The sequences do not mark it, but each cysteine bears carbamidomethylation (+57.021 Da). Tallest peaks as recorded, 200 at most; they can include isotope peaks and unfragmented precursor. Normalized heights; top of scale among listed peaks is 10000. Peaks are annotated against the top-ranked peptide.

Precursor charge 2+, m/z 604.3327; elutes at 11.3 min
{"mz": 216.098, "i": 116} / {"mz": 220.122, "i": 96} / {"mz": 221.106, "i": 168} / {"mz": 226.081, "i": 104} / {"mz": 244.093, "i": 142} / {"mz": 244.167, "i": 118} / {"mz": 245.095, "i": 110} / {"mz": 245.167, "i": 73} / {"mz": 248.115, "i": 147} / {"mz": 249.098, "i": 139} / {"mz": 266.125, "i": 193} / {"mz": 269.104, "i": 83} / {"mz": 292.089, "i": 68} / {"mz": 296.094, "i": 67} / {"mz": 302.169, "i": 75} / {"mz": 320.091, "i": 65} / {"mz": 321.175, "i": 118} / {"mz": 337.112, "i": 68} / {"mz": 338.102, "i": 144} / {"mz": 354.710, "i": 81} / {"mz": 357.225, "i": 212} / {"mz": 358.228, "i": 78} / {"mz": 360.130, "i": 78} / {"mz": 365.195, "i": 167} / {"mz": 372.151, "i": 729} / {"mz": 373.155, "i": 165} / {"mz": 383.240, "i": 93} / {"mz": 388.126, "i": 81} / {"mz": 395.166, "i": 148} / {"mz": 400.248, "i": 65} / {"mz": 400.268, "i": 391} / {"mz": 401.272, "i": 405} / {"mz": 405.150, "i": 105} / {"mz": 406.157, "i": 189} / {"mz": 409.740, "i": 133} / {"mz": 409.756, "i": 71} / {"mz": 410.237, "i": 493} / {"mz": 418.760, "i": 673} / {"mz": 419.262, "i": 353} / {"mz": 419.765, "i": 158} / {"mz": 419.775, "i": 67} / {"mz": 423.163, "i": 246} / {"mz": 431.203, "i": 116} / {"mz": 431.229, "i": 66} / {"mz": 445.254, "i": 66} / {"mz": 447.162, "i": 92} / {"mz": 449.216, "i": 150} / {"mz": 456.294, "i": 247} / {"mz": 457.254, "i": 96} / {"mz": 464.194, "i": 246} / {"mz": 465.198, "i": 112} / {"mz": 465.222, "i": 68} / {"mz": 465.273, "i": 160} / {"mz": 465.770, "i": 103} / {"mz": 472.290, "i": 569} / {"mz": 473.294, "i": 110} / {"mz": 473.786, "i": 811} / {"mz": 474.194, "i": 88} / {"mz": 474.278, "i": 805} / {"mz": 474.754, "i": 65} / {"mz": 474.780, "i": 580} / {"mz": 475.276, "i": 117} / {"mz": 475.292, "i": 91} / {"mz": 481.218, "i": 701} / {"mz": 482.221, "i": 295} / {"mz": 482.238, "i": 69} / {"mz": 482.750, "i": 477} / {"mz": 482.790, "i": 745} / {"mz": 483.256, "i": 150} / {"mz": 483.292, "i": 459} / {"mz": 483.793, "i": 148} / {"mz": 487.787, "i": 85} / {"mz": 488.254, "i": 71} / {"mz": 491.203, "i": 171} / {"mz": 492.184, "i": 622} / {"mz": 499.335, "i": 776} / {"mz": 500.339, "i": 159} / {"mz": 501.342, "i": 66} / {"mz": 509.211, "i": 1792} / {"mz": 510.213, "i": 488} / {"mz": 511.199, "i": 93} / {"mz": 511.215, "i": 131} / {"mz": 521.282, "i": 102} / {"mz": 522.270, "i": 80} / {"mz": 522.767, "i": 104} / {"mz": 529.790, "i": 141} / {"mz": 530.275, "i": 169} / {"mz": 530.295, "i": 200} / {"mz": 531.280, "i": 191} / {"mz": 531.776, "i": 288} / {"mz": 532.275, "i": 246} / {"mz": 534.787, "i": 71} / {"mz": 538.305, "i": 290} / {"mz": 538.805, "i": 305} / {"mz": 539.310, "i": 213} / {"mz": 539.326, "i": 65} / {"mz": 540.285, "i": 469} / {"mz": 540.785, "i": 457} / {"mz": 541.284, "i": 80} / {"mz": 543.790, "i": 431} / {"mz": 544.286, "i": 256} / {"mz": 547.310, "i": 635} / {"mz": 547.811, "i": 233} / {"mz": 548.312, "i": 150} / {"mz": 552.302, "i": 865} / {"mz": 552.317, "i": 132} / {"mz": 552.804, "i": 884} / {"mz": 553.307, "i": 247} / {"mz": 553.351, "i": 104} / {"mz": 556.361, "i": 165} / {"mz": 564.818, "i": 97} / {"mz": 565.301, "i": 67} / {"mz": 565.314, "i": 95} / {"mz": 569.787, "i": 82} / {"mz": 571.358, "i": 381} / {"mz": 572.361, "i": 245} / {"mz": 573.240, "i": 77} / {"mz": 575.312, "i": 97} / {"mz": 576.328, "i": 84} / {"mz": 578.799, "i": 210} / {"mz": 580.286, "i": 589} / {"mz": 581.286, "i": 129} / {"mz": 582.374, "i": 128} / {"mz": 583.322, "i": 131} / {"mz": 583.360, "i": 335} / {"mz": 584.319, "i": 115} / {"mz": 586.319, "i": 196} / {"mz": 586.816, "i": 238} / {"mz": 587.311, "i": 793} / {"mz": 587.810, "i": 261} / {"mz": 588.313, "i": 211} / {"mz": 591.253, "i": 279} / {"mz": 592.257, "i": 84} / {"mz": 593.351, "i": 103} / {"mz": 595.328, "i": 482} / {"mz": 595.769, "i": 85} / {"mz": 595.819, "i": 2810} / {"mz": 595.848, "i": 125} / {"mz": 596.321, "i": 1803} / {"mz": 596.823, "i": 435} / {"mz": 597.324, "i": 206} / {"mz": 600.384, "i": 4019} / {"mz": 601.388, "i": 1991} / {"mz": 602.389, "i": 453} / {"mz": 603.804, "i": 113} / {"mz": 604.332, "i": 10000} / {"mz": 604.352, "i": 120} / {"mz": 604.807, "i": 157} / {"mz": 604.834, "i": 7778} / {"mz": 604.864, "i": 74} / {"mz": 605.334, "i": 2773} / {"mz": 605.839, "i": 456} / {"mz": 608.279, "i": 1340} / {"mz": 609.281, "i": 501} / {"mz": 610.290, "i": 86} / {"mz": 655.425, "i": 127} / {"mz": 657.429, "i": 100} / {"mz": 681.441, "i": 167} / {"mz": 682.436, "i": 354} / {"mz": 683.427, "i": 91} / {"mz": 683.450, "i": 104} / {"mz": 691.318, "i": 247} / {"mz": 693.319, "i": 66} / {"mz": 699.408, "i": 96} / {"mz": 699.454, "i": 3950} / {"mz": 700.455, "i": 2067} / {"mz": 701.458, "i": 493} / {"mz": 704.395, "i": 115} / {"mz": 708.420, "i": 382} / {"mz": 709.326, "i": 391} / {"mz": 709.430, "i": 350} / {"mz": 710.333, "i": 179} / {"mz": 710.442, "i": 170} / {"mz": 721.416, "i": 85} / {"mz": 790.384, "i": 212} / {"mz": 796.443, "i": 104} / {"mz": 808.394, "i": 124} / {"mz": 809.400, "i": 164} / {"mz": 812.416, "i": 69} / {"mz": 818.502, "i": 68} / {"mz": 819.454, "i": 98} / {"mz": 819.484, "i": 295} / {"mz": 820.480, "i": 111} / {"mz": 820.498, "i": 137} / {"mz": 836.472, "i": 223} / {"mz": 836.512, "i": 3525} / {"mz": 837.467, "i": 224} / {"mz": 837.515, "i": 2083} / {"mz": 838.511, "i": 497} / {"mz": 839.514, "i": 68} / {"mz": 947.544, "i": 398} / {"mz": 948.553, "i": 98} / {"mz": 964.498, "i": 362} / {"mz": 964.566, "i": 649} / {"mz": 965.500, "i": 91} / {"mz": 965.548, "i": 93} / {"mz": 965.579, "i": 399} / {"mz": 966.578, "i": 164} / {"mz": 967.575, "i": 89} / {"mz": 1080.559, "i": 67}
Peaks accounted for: 244.167: y2 | 400.268: y3 | 499.335: y4 | 600.384: y5 | 699.454: y6 | 836.512: y7 | 418.760: y7 2+ | 964.566: y8 | 482.790: y8 2+ | 547.310: y9 2+ | 244.093: b2 | 372.151: b3 | 509.211: b4 | 608.279: b5 | 709.326: b6 | 808.394: b7 | 964.498: b8 | 482.750: b8 2+ | 531.280: b9 2+ | 383.240: y3-NH3 | 582.374: y5-H2O | 583.360: y5-NH3 | 681.441: y6-H2O | 818.502: y7-H2O | 819.484: y7-NH3 | 409.756: y7-H2O 2+ | 947.544: y8-NH3 | 473.786: y8-H2O 2+ | 474.278: y8-NH3 2+ | 538.305: y9-H2O 2+ | 226.081: b2-H2O | 491.203: b4-H2O | 492.184: b4-NH3 | 591.253: b5-NH3 | 691.318: b6-H2O | 790.384: b7-H2O | 522.270: b9-H2O 2+ | 522.767: b9-NH3 2+ | 216.098: a2 | 481.218: a4 | 580.286: a5 | 595.328: precursor-H2O 2+ | 595.819: precursor-NH3 2+ | 604.332: precursor 2+ | 266.125: internal QH | 357.225: internal TVR | 365.195: internal QHV | 395.166: internal EQH | 456.294: internal VTVR | 358.228: internal TVR 13C | 373.155: b3 13C | 419.262: y7 2+ 13C | 419.765: y7 2+ 13C2 | 474.780: y8-NH3 2+ 13C | 482.221: a4 13C | 483.256: b8 2+ 13C | 483.292: y8 2+ 13C | 483.793: y8 2+ 13C2 | 500.339: y4 13C | 501.342: y4 13C2 | 510.213: b4 13C | 511.215: b4 13C2 | 538.805: y9-H2O 2+ 13C | 539.310: y9-H2O 2+ 13C2 | 547.811: y9 2+ 13C | 548.312: y9 2+ 13C2 | 581.286: a5 13C | 592.257: b5-NH3 13C | 596.321: precursor-NH3 2+ 13C | 596.823: precursor-NH3 2+ 13C2 | 597.324: precursor-NH3 2+ 13C3 | 601.388: y5 13C | 602.389: y5 13C2 | 604.834: precursor 2+ 13C | 605.334: precursor 2+ 13C2 | 605.839: precursor 2+ 13C3 | 609.281: b5 13C | 610.290: b5 13C2 | 700.455: y6 13C | 701.458: y6 13C2 | 710.333: b6 13C | 820.480: y7-NH3 13C | 837.515: y7 13C | 838.511: y7 13C2 | 839.514: y7 13C3 | 948.553: y8-NH3 13C | 965.500: b8 13C
Match: NEQHVTVRPK [very high, 99%]
Elemental formula: C51H86N18O16 | Calculated mass: 1206.6469 Da | Bonds covered: 9 of 9 | Measured neutral mass: 1206.651 Da | Peptide ends: one end was not made by the enzyme | Stretches of unproven order: none

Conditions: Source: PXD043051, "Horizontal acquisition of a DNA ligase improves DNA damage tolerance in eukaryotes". Source organism: Adineta vaga. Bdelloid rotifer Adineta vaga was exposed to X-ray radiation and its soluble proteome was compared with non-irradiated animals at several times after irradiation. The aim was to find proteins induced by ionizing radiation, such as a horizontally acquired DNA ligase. The sample: material: whole animal soluble protein extract. Digested with trypsin. Mass spectrometer: timsTOF Pro.